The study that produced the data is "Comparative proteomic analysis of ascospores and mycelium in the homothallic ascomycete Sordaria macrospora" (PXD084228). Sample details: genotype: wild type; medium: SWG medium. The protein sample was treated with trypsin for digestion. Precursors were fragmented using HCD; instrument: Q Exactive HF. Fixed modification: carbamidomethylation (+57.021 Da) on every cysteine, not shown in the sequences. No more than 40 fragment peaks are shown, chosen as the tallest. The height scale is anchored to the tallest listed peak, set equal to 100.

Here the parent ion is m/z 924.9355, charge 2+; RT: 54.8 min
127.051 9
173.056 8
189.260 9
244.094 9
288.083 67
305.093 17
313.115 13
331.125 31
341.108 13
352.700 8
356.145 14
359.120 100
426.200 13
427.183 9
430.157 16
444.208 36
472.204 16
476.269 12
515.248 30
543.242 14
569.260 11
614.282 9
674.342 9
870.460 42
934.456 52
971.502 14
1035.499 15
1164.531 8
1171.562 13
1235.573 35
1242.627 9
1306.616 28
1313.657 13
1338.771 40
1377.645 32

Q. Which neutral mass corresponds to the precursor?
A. From (m/z − 1.00728) × 2 we get 1847.856 Da.

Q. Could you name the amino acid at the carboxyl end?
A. Residue: lysine (K).

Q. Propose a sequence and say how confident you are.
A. N(deam)GDAIAAAETPVM(ox)DELSK
Confidence: 98%

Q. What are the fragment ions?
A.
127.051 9 ?
173.056 8 b2
189.260 9 ?
244.094 9 int. GDA
288.083 67 b3
305.093 17 ?
313.115 13 ?
331.125 31 a4
341.108 13 b4-H2O
352.700 8 ?
356.145 14 ?
359.120 100 b4
426.200 13 ?
427.183 9 ?
430.157 16 ?
444.208 36 a5
472.204 16 b5
476.269 12 y4
515.248 30 a6
543.242 14 b6
569.260 11 ?
614.282 9 b7
674.342 9 ?
870.460 42 y8-CH4SO
934.456 52 y8
971.502 14 y9-CH4SO
1035.499 15 y9
1164.531 8 y10
1171.562 13 ?
1235.573 35 y11
1242.627 9 y12-CH4SO
1306.616 28 y12
1313.657 13 y13-CH4SO
1338.771 40 ?
1377.645 32 y13

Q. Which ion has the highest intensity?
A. At m/z 359.120: b4, corresponding to the first 4 residues (NGDA), charge 1+.

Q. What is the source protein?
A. 2,3-bisphosphoglycerate-independent phosphoglycerate mutase (SMACR_03693, A0A8S9A4J1), residues 25 to 42.

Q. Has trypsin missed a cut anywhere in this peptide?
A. Missed sites: 0.

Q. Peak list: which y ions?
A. y4, y8, y9, y10, y11, y12 and y13.